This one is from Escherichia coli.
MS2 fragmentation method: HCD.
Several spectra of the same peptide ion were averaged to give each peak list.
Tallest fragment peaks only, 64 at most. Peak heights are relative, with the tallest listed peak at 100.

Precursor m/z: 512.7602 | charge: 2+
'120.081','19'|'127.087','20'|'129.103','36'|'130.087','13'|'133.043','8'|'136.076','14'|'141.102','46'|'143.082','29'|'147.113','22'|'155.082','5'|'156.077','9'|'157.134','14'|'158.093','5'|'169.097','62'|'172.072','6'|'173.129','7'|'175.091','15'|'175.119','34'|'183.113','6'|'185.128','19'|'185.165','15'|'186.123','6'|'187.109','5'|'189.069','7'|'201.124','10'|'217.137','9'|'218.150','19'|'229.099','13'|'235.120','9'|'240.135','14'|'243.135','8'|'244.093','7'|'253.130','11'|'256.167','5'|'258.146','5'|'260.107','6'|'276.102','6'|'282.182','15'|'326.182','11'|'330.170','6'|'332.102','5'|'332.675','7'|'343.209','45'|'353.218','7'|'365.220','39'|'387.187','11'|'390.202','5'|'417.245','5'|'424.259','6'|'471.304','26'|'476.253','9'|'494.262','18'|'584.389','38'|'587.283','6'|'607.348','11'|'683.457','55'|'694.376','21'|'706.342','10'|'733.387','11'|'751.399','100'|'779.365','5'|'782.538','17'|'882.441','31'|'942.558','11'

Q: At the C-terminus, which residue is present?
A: Lysine, K.

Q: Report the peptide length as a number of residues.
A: It contains 10 residues.

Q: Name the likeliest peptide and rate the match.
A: AAMGSLEFAK
Assignment confidence: very strong
Not ruled out: none

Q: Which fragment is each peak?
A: 120.081 [F immonium], 129.103 [y1-H2O], 130.087 [y1-NH3], 143.082 [b2], 147.113 [y1], 201.124 [y2-NH3], 218.150 [y2], 240.135 [internal GSL-H2O], 258.146 [internal GSL], 260.107 [internal AMG], 276.102 [internal MGS], 330.170 [internal SLE], 365.220 [y3], 387.187 [internal GSLE], 390.202 [internal LEF], 476.253 [y4-H2O], 494.262 [y4], 607.348 [y5], 694.376 [y6], 733.387 [y7-H2O], 751.399 [y7], 882.441 [y8]

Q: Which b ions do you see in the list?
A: b2.

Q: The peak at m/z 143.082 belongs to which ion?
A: That peak, m/z 143.082, is b2: the first 2 residues (AA), charge 1+.

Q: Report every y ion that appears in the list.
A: y1, y2, y3, y4, y5, y6, y7 and y8.